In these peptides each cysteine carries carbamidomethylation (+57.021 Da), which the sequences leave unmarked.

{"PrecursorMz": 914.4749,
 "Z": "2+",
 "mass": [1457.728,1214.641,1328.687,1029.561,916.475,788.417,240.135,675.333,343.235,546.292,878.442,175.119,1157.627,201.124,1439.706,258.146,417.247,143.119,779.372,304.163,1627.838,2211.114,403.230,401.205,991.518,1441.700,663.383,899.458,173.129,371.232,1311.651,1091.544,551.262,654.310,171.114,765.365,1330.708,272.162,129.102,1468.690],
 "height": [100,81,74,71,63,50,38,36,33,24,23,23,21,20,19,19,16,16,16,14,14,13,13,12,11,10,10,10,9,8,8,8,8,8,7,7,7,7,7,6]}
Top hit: VTGIENGQLQLEEIER
Match probability: 0.99
Not ruled out: n/a
PTMs: none | Formula: C77H130N22O29 | Precursor mass error: -1.2 ppm | Bonds covered: 14 of 15 | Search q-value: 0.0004 | Protein match: HTH-type transcriptional regulator MalT (malT, A0A7H8UD90) | Species: Enterobacter cloacae | Residues the ladder does not order: V1-T2
Peak assignments:
int(GI-CO) 143.119
int(GI) 171.114
a2 173.129
y1 175.119
b2 201.124
b3-H2O 240.135
b3 258.146
int(TGI) 272.162
y2 304.163
a4 343.235
b4 371.232
int(TGIE) 401.205
y3 417.247
y4 546.292
b7-NH3 654.310
y5 675.333
y6 788.417
y7-NH3 899.458
y7 916.475
y8 1029.561
y9 1157.627
y10 1214.641
y11-NH3 1311.651
y11 1328.687
y12-H2O 1439.706
y12 1457.728
y14 1627.838

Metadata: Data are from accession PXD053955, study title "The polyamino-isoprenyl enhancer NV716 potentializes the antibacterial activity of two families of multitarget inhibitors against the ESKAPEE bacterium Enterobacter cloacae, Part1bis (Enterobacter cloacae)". The sample derives from Enterobacter cloacae. The enzyme used for digestion was trypsin. Instrument: Q Exactive Plus. Where isotope peaks gave a fragment's charge, it was converted to its singly charged m/z.